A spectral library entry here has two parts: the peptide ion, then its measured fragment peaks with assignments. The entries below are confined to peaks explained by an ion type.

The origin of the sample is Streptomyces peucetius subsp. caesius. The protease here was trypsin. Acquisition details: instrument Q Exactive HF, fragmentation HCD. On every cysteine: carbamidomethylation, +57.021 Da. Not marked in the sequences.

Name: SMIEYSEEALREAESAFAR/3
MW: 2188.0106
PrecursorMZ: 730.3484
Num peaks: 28
175.1190 18 y1
191.0851 72 a2
215.1396 18 internal IE-CO
217.0818 5 internal SE
219.0800 74 b2
243.1341 25 internal IE
332.1617 16 b3
346.1266 4 internal SEE
374.1750 4 internal MIE
393.2250 5 y3
461.2069 5 b4
518.7628 6 y9^2+
551.2949 19 y5
610.8234 19 y11^2+
675.3484 16 y12^2+
680.3380 5 y6
739.8704 10 y13^2+
751.3815 9 y7
783.3820 53 y14^2+
856.3967 5 y15-NH3^2+
864.9136 95 y15^2+
880.4158 14 y8
920.4297 20 y16-H2O^2+
929.4363 100 y16^2+
976.9712 4 y17-H2O^2+
985.9778 78 y17^2+
1019.4915 8 y9-NH3
1132.5790 5 y10-NH3
Match confidence: 99%